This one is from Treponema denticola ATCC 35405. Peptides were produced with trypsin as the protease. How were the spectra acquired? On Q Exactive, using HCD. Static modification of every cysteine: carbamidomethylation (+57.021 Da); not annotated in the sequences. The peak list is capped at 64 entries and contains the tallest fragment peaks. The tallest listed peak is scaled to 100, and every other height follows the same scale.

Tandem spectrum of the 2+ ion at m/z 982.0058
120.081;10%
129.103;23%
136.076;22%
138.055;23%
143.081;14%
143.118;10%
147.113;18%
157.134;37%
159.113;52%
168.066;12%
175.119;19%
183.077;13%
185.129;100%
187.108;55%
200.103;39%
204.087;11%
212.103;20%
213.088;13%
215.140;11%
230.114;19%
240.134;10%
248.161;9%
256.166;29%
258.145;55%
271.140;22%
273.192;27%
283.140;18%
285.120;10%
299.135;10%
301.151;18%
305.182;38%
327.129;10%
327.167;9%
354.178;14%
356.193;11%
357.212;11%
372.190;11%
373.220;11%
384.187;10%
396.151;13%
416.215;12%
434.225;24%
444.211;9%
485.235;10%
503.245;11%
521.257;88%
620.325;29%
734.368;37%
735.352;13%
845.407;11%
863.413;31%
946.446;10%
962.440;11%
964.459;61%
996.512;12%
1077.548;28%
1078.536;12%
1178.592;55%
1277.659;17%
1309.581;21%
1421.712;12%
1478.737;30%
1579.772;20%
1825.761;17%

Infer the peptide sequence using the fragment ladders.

Precursor record: m/z 982.0058 | charge 2+ | neutral mass 1961.997 Da.

y ions in order from the C-terminus, measured from water plus a proton (19.018):
y1 147.113: +128.095 = K
y2 248.161: +101.048 = T
y3 305.182: +57.021 = G
y4 434.225: +129.043 = E
y5 521.257: +87.032 = S
y6 620.325: +99.068 = V
y7 734.368: +114.043 = N
y8 863.413: +129.045 = E
y9 964.459: +101.046 = T
y10 1077.548: +113.089 = L/I
y11 1178.592: +101.044 = T
y12 1277.659: +99.067 = V
y14 1421.712: +144.053 = tentatively G + S, order unknown
y15 1478.737: +57.025 = G
y16 1579.772: +101.035 = T
Subtract the last y ion from the whole peptide (MH+): 383.23 = a gap of unknown composition

Reading the b ions from the N-terminus, with a proton (1.007) as the start:
b2 185.129: +184.122 = tentatively A + L/I, order unknown
b3 256.166: +71.037 = A

The complement of y 1579.772 lies 128.07 from b 256.166: Q

These singly charged ions give only part of the sequence: <184.122>AQTG<144.053>VTLTENVSEGTK. L = Leu or Ile.

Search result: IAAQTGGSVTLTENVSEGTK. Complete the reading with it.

- IA: calculated 184.121, observed 184.122
- GS: calculated 144.053, observed 144.053
The whole peptide comes to 1961.991 Da, against 1961.997 measured.

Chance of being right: 0.99
Fragment assignments: 129.103 (y1-H2O) | 143.081 (int AA) | 147.113 (y1) | 157.134 (a2) | 159.113 (int SV-CO) | 185.129 (b2) | 187.108 (int SV) | 200.103 (int AQ) | 212.103 (int QT-H2O) | 215.140 (int TL) | 230.114 (int QT) | 248.161 (y2) | 256.166 (b3) | 271.140 (int AAQ) | 283.140 (int AQT-H2O) | 301.151 (int AQT) | 305.182 (y3) | 372.190 (int AAQT) | 416.215 (y4-H2O) | 434.225 (y4) | 444.211 (int TENV) | 503.245 (y5-H2O) | 521.257 (y5) | 620.325 (y6) | 734.368 (y7) | 845.407 (y8-H2O) | 863.413 (y8) | 946.446 (y9-H2O) | 964.459 (y9) | 1077.548 (y10) | 1178.592 (y11) | 1277.659 (y12) | 1421.712 (y14) | 1478.737 (y15) | 1579.772 (y16)